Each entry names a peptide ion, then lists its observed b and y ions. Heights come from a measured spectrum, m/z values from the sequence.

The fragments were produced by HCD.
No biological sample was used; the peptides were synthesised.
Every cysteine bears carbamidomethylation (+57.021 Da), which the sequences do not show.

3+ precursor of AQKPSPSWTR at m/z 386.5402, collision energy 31
175.119	390 [y1]
200.103	260 [b2]
213.129	20 [b4^2]
231.627	10 [y3^2]
276.167	510 [y2]
323.669	220 [y5^2]
415.711	90 [y7^2]
425.251	50 [b4]
462.246	790 [y3]
479.759	120 [y8^2]
512.283	200 [b5]
549.278	1000 [y4]
646.331	660 [y5]
696.367	20 [b7]
733.363	230 [y6]
830.416	970 [y7]

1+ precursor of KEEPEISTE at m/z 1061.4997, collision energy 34
148.060	50 [y1]
249.108	200 [y2]
258.145	160 [b2]
336.140	80 [y3]
387.187	540 [b3]
449.224	130 [y4]
484.240	110 [b4]
613.283	560 [b5]
675.320	1000 [y6]
726.367	700 [b6]
804.362	70 [y7]
813.399	270 [b7]
914.447	170 [b8]

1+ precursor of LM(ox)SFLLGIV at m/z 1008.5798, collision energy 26
261.127	220 [b2]
495.227	450 [b4]
608.311	720 [b5]
721.395	480 [b6]
778.417	670 [b7]
891.501	1000 [b8]

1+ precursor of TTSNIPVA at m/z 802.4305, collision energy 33
189.123	70 [y2]
203.103	470 [b2]
286.176	1000 [y3]
290.135	40 [b3]
399.260	60 [y4]
404.178	730 [b4]
517.262	620 [b5]
614.314	30 [b6]
713.383	20 [b7]

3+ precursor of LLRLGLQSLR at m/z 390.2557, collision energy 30
175.119	250 [y1]
192.142	20 [b3^2]
227.175	20 [b2]
277.195	20 [b5^2]
288.203	80 [y2]
375.235	530 [y3]
383.277	70 [b3]
471.796	500 [y8^2]
496.361	20 [b4]
503.294	370 [y4]
528.338	1000 [y9^2]
553.382	450 [b5]
616.378	30 [y5]
666.466	200 [b6]
673.399	30 [y6]
786.483	40 [y7]
881.557	20 [b8]

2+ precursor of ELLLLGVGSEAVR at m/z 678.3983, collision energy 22
175.119	40 [y1]
243.134	150 [b2]
274.187	20 [y2]
345.224	30 [y3]
356.218	290 [b3]
444.251	20 [y9^2]
469.302	350 [b4]
474.267	30 [y4]
500.793	40 [y10^2]
557.335	100 [y11^2]
561.299	90 [y5]
582.386	260 [b5]
618.321	500 [y6]
639.408	80 [b6]
717.389	150 [y7]
738.476	140 [b7]
774.410	1000 [y8]
795.497	40 [b8]
887.495	420 [y9]
1000.579	170 [y10]
1113.663	50 [y11]

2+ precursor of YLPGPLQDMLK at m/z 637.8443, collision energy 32
147.113	100 [y1]
260.197	40 [y2]
277.155	70 [b2]
391.237	40 [y3]
422.733	190 [y7^2]
451.244	40 [y8^2]
499.771	1000 [y9^2]
506.264	20 [y4]
634.323	70 [y5]
747.407	40 [y6]
844.460	160 [y7]
901.481	260 [y8]
998.534	390 [y9]

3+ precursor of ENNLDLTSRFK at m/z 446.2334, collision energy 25
147.113	30 [y1]
244.093	40 [b2]
269.161	120 [y4^2]
294.181	20 [y2]
319.685	320 [y5^2]
358.136	20 [b3]
376.227	590 [y6^2]
433.740	1000 [y7^2]
450.282	20 [y3]
490.282	390 [y8^2]
537.314	130 [y4]
547.304	460 [y9^2]
604.325	110 [y10^2]
638.362	180 [y5]
751.446	50 [y6]
866.473	60 [y7]

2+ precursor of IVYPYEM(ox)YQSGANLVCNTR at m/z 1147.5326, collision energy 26
175.119	20 [y1]
213.160	60 [b2]
276.167	20 [y2]
376.223	40 [b3]
390.210	40 [y3]
550.240	140 [y4]
649.309	70 [y5]
762.393	20 [y6]
765.382	20 [b6]
876.436	40 [y7]
912.417	30 [b7]
947.473	30 [y8]
959.925	1000 [y16^2]
1004.494	60 [y9]
1041.456	630 [y17^2]
1075.480	30 [b8]
1091.526	100 [y10]
1203.539	30 [b9]
1219.585	60 [y11]
1382.648	40 [y12]
1529.683	30 [y13]

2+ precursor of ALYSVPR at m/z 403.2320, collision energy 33
175.119	70 [y1]
185.128	130 [b2]
272.172	190 [y2]
311.171	20 [y5^2]
371.240	100 [y3]
458.272	670 [y4]
621.336	1000 [y5]
734.420	30 [y6]

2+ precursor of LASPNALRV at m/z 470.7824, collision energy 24
185.128	500 [b2]
272.160	290 [b3]
274.187	30 [y2]
286.679	20 [y5^2]
335.206	650 [y6^2]
378.722	1000 [y7^2]
387.271	60 [y3]
412.243	20 [b8^2]
414.240	10 [y8^2]
458.309	90 [y4]
572.352	120 [y5]
669.404	730 [y6]
756.436	730 [y7]
827.473	210 [y8]